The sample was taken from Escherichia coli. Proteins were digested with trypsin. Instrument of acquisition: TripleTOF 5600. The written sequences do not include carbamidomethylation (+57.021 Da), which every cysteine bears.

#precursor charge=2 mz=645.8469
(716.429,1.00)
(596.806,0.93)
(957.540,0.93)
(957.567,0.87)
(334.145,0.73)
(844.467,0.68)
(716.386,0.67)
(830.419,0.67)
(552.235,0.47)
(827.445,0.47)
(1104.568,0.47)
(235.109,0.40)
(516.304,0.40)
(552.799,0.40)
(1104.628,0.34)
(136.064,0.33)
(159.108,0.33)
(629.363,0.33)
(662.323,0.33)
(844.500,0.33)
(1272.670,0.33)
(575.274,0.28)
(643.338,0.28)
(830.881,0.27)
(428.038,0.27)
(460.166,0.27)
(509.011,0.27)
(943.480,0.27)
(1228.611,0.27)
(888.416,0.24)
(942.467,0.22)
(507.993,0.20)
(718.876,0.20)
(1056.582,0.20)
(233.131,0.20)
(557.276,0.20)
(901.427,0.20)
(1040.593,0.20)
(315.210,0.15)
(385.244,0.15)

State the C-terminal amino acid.
Residue: arginine (R).

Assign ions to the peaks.
m/z 629.363: y5
m/z 844.467: y7
m/z 957.540: y8
m/z 1104.568: y9
m/z 552.799: y9^2
m/z 334.145: b3
m/z 575.274: b5
m/z 662.323: b6
m/z 827.445: y7-17
m/z 557.276: b5-18

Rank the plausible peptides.
SVM[Oxidation]LQSLNNIR
Match confidence: 99%